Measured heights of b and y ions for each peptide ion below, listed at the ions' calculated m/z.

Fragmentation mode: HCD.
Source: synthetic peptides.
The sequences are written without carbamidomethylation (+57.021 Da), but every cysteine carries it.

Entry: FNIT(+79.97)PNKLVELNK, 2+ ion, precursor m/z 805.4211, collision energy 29
147.113 (rel. int. 25) = y(1)
261.156 (rel. int. 67) = y(2)
262.119 (rel. int. 82) = b(2)
374.240 (rel. int. 34) = y(3)
375.203 (rel. int. 14) = b(3)
503.282 (rel. int. 41) = y(4)
527.816 (rel. int. 12) = y(9)²⁺
556.217 (rel. int. 8) = b(4)
602.351 (rel. int. 14) = y(5)
618.323 (rel. int. 10) = y(10)²⁺
618.805 (rel. int. 9) = b(10)²⁺
674.865 (rel. int. 24) = y(11)²⁺
715.435 (rel. int. 19) = y(6)
731.887 (rel. int. 16) = y(12)²⁺
843.530 (rel. int. 7) = y(7)
1008.491 (rel. int. 15) = b(8)
1054.625 (rel. int. 100) = y(9)
1107.560 (rel. int. 16) = b(9)
1236.602 (rel. int. 29) = b(10)
1349.687 (rel. int. 15) = b(11)
1463.729 (rel. int. 9) = b(12)

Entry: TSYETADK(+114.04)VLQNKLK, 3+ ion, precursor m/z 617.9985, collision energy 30
147.113 (rel. int. 7) = y(1)
189.087 (rel. int. 29) = b(2)
260.197 (rel. int. 8) = y(2)
352.150 (rel. int. 3) = b(3)
372.242 (rel. int. 2) = y(6)²⁺
388.292 (rel. int. 3) = y(3)
481.193 (rel. int. 3) = b(4)
502.335 (rel. int. 7) = y(4)
542.846 (rel. int. 8) = y(8)²⁺
600.359 (rel. int. 9) = y(9)²⁺
630.393 (rel. int. 10) = y(5)
635.878 (rel. int. 19) = y(10)²⁺
686.401 (rel. int. 68) = y(11)²⁺
743.477 (rel. int. 24) = y(6)
750.923 (rel. int. 62) = y(12)²⁺
832.454 (rel. int. 100) = y(13)²⁺
842.546 (rel. int. 12) = y(7)
875.970 (rel. int. 35) = y(14)²⁺
1084.684 (rel. int. 5) = y(8)
1199.711 (rel. int. 4) = y(9)
1270.748 (rel. int. 3) = y(10)
1371.795 (rel. int. 2) = y(11)

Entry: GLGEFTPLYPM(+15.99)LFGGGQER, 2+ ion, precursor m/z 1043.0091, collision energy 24
171.113 (rel. int. 2) = b(2)
175.119 (rel. int. 3) = y(1)
228.134 (rel. int. 3) = b(3)
304.162 (rel. int. 2) = y(2)
357.177 (rel. int. 9) = b(4)
432.220 (rel. int. 1) = y(3)
489.242 (rel. int. 2) = y(4)
504.245 (rel. int. 9) = b(5)
546.263 (rel. int. 4) = y(5)
554.266 (rel. int. 2) = y(10)²⁺
603.284 (rel. int. 20) = y(6)
605.293 (rel. int. 43) = b(6)
635.798 (rel. int. 2) = y(11)²⁺
702.346 (rel. int. 2) = b(7)
740.866 (rel. int. 39) = y(13)²⁺
750.353 (rel. int. 10) = y(7)
791.390 (rel. int. 15) = y(14)²⁺
815.430 (rel. int. 10) = b(8)
863.437 (rel. int. 4) = y(8)
864.924 (rel. int. 3) = y(15)²⁺
957.956 (rel. int. 2) = y(17)²⁺
978.493 (rel. int. 40) = b(9)
1010.472 (rel. int. 2) = y(9)
1107.525 (rel. int. 100) = y(10)
1270.589 (rel. int. 20) = y(11)
1335.665 (rel. int. 2) = b(12)
1383.673 (rel. int. 3) = y(12)
1480.725 (rel. int. 72) = y(13)
1482.734 (rel. int. 21) = b(13)
1581.773 (rel. int. 10) = y(14)
1728.841 (rel. int. 2) = y(15)

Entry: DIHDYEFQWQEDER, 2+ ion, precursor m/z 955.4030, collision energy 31
175.119 (rel. int. 25) = y(1)
304.162 (rel. int. 100) = y(2)
366.177 (rel. int. 76) = b(3)
419.188 (rel. int. 15) = y(3)
481.204 (rel. int. 71) = b(4)
548.231 (rel. int. 13) = y(4)
644.267 (rel. int. 22) = b(5)
676.290 (rel. int. 23) = y(5)
746.312 (rel. int. 2) = b(11)²⁺
773.310 (rel. int. 29) = b(6)
841.348 (rel. int. 48) = y(12)²⁺
862.369 (rel. int. 44) = y(6)
897.890 (rel. int. 4) = y(13)²⁺
920.378 (rel. int. 9) = b(7)
990.428 (rel. int. 27) = y(7)
1048.437 (rel. int. 11) = b(8)
1137.496 (rel. int. 46) = y(8)
1234.516 (rel. int. 2) = b(9)
1266.539 (rel. int. 37) = y(9)
1362.575 (rel. int. 2) = b(10)
1429.602 (rel. int. 43) = y(10)
1544.629 (rel. int. 44) = y(11)
1606.645 (rel. int. 2) = b(12)
1681.688 (rel. int. 3) = y(12)

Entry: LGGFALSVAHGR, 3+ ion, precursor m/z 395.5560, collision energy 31
171.113 (rel. int. 17) = b(2)
175.119 (rel. int. 8) = y(1)
185.103 (rel. int. 4) = y(3)²⁺
220.622 (rel. int. 4) = y(4)²⁺
228.134 (rel. int. 7) = b(3)
232.140 (rel. int. 13) = y(2)
270.156 (rel. int. 5) = y(5)²⁺
313.672 (rel. int. 13) = y(6)²⁺
369.199 (rel. int. 22) = y(3)
370.214 (rel. int. 14) = y(7)²⁺
405.733 (rel. int. 11) = y(8)²⁺
440.236 (rel. int. 48) = y(4)
446.240 (rel. int. 4) = b(5)
479.267 (rel. int. 3) = y(9)²⁺
507.778 (rel. int. 3) = y(10)²⁺
536.288 (rel. int. 4) = y(11)²⁺
539.305 (rel. int. 30) = y(5)
626.337 (rel. int. 100) = y(6)
739.421 (rel. int. 40) = y(7)
810.458 (rel. int. 22) = y(8)

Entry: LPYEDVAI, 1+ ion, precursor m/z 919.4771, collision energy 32
203.139 (rel. int. 5) = y(2)
211.144 (rel. int. 41) = b(2)
374.207 (rel. int. 23) = b(3)
503.250 (rel. int. 30) = b(4)
618.277 (rel. int. 100) = b(5)
717.345 (rel. int. 36) = b(6)
788.383 (rel. int. 17) = b(7)
806.393 (rel. int. 15) = y(7)

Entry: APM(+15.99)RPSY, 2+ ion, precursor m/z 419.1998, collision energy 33
169.097 (rel. int. 6) = b(2)
182.081 (rel. int. 24) = y(1)
269.113 (rel. int. 5) = y(2)
366.166 (rel. int. 9) = y(3)
383.681 (rel. int. 100) = y(6)²⁺
472.234 (rel. int. 1) = b(4)
522.267 (rel. int. 18) = y(4)
656.318 (rel. int. 2) = b(6)
669.302 (rel. int. 38) = y(5)
766.355 (rel. int. 12) = y(6)

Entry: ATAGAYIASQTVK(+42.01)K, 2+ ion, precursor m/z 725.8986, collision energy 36
147.113 (rel. int. 11) = y(1)
173.092 (rel. int. 23) = b(2)
244.129 (rel. int. 3) = b(3)
301.151 (rel. int. 32) = b(4)
317.218 (rel. int. 100) = y(2)
372.188 (rel. int. 21) = b(5)
416.287 (rel. int. 28) = y(3)
517.334 (rel. int. 36) = y(4)
535.251 (rel. int. 9) = b(6)
645.393 (rel. int. 11) = y(5)
648.335 (rel. int. 2) = b(7)
732.425 (rel. int. 51) = y(6)
803.462 (rel. int. 93) = y(7)
916.546 (rel. int. 56) = y(8)
1079.609 (rel. int. 40) = y(9)
1150.647 (rel. int. 8) = y(10)
1207.668 (rel. int. 14) = y(11)
1278.705 (rel. int. 7) = y(12)

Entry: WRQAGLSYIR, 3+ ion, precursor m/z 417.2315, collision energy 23
175.119 (rel. int. 4) = y(1)
226.137 (rel. int. 3) = y(3)²⁺
236.127 (rel. int. 2) = b(3)²⁺
269.653 (rel. int. 15) = y(4)²⁺
271.645 (rel. int. 3) = b(4)²⁺
288.203 (rel. int. 19) = y(2)
300.156 (rel. int. 10) = b(5)²⁺
326.195 (rel. int. 3) = y(5)²⁺
356.698 (rel. int. 6) = b(6)²⁺
400.214 (rel. int. 6) = b(7)²⁺
451.266 (rel. int. 33) = y(3)
471.246 (rel. int. 6) = b(3)
532.304 (rel. int. 17) = y(9)²⁺
538.298 (rel. int. 100) = y(4)
542.283 (rel. int. 5) = b(4)
599.305 (rel. int. 50) = b(5)
651.382 (rel. int. 10) = y(5)
708.404 (rel. int. 8) = y(6)
712.389 (rel. int. 20) = b(6)
799.421 (rel. int. 3) = b(7)

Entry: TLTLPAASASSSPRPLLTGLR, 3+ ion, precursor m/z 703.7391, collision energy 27
215.139 (rel. int. 10) = b(2)
316.187 (rel. int. 12) = b(3)
429.271 (rel. int. 2) = b(4)
677.894 (rel. int. 1) = y(13)²⁺
721.410 (rel. int. 4) = y(14)²⁺
756.928 (rel. int. 4) = y(15)²⁺
792.447 (rel. int. 5) = y(16)²⁺
832.473 (rel. int. 2) = b(17)²⁺
840.973 (rel. int. 100) = y(17)²⁺
897.515 (rel. int. 6) = y(18)²⁺
948.039 (rel. int. 23) = y(19)²⁺